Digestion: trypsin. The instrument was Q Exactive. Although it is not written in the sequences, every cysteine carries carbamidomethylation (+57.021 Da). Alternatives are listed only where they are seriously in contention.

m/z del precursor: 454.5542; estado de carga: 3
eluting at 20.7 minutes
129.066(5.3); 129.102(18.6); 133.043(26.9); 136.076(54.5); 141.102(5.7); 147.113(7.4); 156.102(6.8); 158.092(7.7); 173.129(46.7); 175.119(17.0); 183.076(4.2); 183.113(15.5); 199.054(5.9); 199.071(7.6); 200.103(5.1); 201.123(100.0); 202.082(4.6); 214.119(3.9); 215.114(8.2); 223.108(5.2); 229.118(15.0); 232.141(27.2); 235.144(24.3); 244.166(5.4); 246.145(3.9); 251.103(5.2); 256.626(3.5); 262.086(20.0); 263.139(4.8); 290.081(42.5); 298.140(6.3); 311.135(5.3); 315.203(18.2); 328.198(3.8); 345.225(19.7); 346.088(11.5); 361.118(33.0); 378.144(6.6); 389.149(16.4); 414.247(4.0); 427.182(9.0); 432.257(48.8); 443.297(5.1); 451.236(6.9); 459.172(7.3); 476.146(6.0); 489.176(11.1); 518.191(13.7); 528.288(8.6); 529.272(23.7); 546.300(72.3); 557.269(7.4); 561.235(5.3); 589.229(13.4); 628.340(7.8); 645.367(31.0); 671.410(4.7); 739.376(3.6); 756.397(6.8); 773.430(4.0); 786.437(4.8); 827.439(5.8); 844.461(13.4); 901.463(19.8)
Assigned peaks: 175.119 [y1 +R], 232.141 [y2 +G], 345.225 [y3 +L], 432.257 [y4 +S], 546.300 [y5 +N], 645.367 [y6 +V], 773.430 [y7 +Q], 844.461 [y8 +A], 229.118 [b2 +DI], 389.149 [b3 +C], 518.191 [b4 +E], 589.229 [b5 +A], 158.092 [y1-17], 215.114 [y2-17], 328.198 [y3-17], 414.247 [y4-18], 528.288 [y5-18], 529.272 [y5-17], 628.340 [y6-17], 756.397 [y7-17], 827.439 [y8-17], 201.123 [a2], 561.235 [a5], 200.103 [internal AQ], 202.082 [internal NS], 214.119 [internal VN], 262.086 [internal CE-28], 290.081 [internal CE], 361.118 [internal CEA], 489.176 [internal CEAQ], 133.043 [imm C(cam)]
Suggested sequence: DICEAQVNSLGR 99%
Explained intensity: 64%; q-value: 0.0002; Protein: Complement C3 (C3, Q2UVX4); Residues: 1155-1166; Organism: Bos taurus; Neutral mass: 1360.641 Da; Order not shown by the fragments: D1-I2
Probable second peptide in the scan: VYSLNDDLKPAK [z=3] - 147.113 [y1], 263.139 [b2], 315.203 [y3], 443.297 [y4], 671.410 [y6], 786.437 [y7]